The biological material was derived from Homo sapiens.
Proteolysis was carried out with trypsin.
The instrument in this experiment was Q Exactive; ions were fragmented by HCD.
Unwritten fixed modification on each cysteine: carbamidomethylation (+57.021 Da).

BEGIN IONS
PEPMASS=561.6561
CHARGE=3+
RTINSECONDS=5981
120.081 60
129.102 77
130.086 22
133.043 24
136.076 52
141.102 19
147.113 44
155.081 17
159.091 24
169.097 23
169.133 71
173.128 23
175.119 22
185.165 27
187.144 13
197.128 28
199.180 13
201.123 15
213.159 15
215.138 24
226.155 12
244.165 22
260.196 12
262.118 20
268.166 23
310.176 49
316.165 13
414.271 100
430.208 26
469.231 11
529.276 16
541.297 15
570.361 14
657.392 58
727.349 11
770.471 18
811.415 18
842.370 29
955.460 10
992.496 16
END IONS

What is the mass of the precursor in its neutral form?
Computed: 1681.946 Da. Method: (m/z − 1.00728) × 3.

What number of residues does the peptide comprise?
16 amino acid residues.

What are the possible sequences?
VLQEALCVISGVPGLK - very high, 99%

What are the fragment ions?
147.113 -> y1, 260.196 -> y2, 414.271 -> y4, 570.361 -> y6, 657.392 -> y7, 770.471 -> y8, 213.159 -> b2, 541.297 -> b5, 129.102 -> y1-H2O, 130.086 -> y1-NH3, 185.165 -> a2, 268.166 -> internal PGL, 133.043 -> C(cam) immonium